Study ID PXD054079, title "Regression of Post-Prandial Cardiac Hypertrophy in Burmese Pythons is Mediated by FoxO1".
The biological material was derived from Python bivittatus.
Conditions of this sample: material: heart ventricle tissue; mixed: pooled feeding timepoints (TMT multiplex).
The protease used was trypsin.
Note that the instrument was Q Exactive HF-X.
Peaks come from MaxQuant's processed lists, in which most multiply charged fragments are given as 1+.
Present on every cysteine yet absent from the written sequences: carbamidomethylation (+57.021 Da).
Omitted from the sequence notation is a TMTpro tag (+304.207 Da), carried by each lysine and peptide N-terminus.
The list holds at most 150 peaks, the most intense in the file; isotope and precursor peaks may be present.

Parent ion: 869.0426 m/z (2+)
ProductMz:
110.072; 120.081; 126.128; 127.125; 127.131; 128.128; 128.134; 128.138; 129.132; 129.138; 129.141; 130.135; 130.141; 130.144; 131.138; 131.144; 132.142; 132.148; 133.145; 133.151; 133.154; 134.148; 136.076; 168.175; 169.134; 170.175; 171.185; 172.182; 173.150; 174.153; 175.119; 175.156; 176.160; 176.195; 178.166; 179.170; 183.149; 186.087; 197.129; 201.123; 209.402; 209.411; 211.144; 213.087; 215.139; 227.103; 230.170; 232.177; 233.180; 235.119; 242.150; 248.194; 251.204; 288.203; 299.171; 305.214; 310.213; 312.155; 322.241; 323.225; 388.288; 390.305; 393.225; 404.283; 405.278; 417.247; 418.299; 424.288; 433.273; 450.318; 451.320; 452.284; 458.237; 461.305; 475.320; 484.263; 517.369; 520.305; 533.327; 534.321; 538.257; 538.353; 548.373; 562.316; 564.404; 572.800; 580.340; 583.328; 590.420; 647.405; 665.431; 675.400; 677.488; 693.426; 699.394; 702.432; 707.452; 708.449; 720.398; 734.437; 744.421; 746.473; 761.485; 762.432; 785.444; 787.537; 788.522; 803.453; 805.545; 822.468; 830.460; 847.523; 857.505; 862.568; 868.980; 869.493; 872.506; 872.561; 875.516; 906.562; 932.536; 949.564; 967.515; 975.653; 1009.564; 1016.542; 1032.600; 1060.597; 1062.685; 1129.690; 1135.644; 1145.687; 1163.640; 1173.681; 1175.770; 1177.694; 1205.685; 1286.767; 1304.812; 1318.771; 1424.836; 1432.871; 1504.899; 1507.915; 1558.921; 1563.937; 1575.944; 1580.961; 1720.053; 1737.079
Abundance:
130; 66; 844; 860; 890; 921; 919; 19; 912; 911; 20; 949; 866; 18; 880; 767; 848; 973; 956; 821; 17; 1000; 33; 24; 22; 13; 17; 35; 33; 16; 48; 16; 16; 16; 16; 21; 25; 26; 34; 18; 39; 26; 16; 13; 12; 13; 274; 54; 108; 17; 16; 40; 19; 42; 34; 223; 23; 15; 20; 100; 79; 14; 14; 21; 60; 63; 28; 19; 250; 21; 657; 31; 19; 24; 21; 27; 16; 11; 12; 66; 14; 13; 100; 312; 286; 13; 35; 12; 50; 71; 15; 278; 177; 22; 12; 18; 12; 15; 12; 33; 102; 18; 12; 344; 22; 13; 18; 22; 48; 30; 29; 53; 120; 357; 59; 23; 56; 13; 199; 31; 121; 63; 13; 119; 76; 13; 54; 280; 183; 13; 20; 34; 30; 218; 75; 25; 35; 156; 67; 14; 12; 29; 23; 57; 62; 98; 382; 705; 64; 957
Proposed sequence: QELSIGQLLK
Conf.: confident
Other contenders: -
Calculated monoisotopic mass: 1736.0693 Da
Error: +0.8 ppm
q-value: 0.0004
Protein's organism: Python bivittatus
Neutral mass: 1736.071 Da
Assigned peaks: y1 451.320, y2 564.404, y3 677.488, y4 805.545, y5 862.568, y6 975.653, y7 1062.685, y8 1175.770, y9 1304.812, b1 433.273, b2 562.316, b3 675.400, b4 762.432, b5 875.516, b6 932.536, b7 1060.597, b8 1173.681, b9 1286.767, y4-H2O 787.537, y4-NH3 788.522, b4-H2O 744.421, b5-H2O 857.505, a1 405.278, a2 534.321, a3 647.405, a4 734.437, a5 847.523, a7 1032.600, a8 1145.687, prec 1737.079, GQ internal 186.087, LS internal 201.123, QL internal 242.150, IGQ internal 299.171, tag ion 305.214, tag reporter 126.128, tag reporter 127.125, tag reporter 127.131, tag reporter 128.128, tag reporter 128.134, tag reporter 128.138, tag reporter 129.132, tag reporter 129.138, tag reporter 129.141, tag reporter 130.135, tag reporter 130.141, tag reporter 130.144, tag reporter 131.138, tag reporter 131.144, tag reporter 132.142, tag reporter 132.148, tag reporter 133.145, tag reporter 133.151, tag reporter 133.154, tag reporter 134.148